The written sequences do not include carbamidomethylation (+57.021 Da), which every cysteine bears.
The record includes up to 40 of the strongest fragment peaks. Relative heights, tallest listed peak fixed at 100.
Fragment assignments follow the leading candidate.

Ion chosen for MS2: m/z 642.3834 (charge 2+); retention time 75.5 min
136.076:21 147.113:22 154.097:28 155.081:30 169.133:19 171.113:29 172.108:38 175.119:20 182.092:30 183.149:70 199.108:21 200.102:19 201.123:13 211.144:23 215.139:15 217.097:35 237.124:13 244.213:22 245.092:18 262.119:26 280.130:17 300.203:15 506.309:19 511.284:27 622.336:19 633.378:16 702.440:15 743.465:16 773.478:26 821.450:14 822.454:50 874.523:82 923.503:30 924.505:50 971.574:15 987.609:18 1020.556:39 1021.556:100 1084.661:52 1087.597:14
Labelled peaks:
y1	147.113
a2	172.108
b2-H2O	182.092
b2	200.102
b3-NH3	280.130
b5	511.284
parent-H2O^2+	633.378
y6	702.440
y7	773.478
y8	874.523
y9	987.609
y10	1084.661
Ranked matches: {"QAPITAVETLLK": "99%"}
Mods: none
Formula: C58H102N14O18
Mass error: +2.0 ppm
Share of listed intensity explained: 32%
Cleavages seen: 6 of 11
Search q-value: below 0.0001
From protein: nucleoside-diphosphate kinase (EHI_104360, C4LZ47)
Protein positions: 19-30
Measured neutral mass: 1282.752 Da

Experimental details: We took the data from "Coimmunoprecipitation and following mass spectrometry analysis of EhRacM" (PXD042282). The sample is from Entamoeba histolytica HM-1:IMSS. Enzymatic digestion was performed using trypsin. Mass spectrometer used: Orbitrap Fusion Lumos.